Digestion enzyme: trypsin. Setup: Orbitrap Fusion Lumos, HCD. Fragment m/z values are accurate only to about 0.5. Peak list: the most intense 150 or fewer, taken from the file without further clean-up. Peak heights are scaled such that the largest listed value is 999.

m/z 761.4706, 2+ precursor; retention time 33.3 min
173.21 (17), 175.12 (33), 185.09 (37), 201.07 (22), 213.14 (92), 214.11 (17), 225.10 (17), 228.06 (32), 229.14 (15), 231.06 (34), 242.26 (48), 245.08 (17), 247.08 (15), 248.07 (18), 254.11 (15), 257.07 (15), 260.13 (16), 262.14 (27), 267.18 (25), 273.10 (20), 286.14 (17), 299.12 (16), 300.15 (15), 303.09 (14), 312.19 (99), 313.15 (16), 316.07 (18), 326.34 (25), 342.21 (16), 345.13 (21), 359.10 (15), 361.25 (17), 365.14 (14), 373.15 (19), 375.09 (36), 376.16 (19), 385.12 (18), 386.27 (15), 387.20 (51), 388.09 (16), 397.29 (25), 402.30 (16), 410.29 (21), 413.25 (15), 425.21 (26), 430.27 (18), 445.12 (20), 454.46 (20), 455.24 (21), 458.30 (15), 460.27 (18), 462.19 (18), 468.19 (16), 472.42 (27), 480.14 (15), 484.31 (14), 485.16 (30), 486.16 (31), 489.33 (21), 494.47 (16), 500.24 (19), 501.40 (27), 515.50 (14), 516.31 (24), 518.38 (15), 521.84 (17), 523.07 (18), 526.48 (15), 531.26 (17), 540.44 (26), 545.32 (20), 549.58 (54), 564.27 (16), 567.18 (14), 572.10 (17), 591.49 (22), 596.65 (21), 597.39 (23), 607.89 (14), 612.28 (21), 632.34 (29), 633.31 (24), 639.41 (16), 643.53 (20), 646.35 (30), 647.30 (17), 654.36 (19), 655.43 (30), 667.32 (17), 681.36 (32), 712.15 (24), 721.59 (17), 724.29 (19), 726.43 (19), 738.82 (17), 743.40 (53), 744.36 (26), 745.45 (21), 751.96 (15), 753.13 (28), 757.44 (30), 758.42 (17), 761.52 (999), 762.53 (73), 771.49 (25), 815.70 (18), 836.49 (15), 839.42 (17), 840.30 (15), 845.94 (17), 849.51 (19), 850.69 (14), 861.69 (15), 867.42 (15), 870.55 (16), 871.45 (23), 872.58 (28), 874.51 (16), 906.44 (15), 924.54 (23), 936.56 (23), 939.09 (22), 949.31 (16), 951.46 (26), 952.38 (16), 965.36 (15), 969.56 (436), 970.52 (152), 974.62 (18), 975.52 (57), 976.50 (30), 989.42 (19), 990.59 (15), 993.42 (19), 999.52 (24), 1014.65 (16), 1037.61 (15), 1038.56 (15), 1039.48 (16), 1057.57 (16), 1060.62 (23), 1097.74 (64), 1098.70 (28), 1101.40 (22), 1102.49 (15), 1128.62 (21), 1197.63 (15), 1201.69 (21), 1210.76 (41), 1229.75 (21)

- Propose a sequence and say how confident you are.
  VLVLKPDATLPVTR [99%]

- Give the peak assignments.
  175.12 (y1); 375.09 (y3); 757.44 (y7); 969.56 (y9); 1097.74 (y10); 549.58 (y10++); 1210.76 (y11); 213.14 (b2); 312.19 (b3); 425.21 (b4); 836.49 (b8); 1229.75 (b12-NH3); 185.09 (a2); 397.29 (a4); 758.42 (y7 iso1); 970.52 (y9 iso1); 1098.70 (y10 iso1)

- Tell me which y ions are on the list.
  y1, y3, y7, y9, y10 and y11.

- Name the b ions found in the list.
  b2, b3, b4 and b8.